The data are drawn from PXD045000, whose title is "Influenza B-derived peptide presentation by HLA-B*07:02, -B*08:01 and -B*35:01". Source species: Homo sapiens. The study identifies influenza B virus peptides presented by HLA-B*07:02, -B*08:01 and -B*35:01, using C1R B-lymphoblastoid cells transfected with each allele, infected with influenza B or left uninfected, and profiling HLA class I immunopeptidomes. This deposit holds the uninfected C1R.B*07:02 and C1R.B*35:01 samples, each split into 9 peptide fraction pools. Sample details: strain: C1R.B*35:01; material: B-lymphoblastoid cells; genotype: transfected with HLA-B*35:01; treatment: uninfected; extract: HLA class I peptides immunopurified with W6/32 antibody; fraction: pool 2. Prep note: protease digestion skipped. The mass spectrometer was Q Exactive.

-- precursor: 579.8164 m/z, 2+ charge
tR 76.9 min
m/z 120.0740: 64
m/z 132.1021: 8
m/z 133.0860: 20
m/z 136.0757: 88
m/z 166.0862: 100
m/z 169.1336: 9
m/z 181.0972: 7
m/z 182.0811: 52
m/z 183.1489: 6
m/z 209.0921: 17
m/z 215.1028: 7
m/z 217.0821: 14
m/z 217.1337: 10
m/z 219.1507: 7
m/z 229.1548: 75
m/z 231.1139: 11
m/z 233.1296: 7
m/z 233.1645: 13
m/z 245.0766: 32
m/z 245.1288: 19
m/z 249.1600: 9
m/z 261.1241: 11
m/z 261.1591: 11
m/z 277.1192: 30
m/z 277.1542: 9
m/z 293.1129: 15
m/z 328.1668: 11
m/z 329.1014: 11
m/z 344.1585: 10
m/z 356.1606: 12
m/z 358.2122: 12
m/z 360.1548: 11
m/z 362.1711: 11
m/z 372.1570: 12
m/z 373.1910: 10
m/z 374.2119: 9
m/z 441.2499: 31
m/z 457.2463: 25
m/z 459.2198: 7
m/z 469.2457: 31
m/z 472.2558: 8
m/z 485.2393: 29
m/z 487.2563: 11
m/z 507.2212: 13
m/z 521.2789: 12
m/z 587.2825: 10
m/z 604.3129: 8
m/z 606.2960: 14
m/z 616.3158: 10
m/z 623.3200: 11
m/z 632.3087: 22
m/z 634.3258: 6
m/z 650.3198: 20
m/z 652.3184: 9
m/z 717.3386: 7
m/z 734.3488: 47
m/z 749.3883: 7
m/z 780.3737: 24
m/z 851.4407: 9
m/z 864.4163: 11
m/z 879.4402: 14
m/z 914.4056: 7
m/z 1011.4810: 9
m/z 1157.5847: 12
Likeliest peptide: FPFDVQPVPL
ID confidence: very strong, 99%
Molecular formula: C58H83N11O14 | Precursor mass error: +5.3 ppm | Share of listed intensity explained: 16% | Cleavages seen: 6 of 9 | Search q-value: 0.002 | Source protein: Axin interactor, dorsalization-associated protein (AIDA, Q96BJ3) | Precursor neutral mass: 1157.618 Da | Order not fixed by the main ion series: F1-P2, F3-D4, P7-V8
Explained peaks: 132.10 y1 | 217.13 a2 | 229.15 y2 | 245.13 b2 | 507.22 b4 | 606.30 b5 | 734.35 b6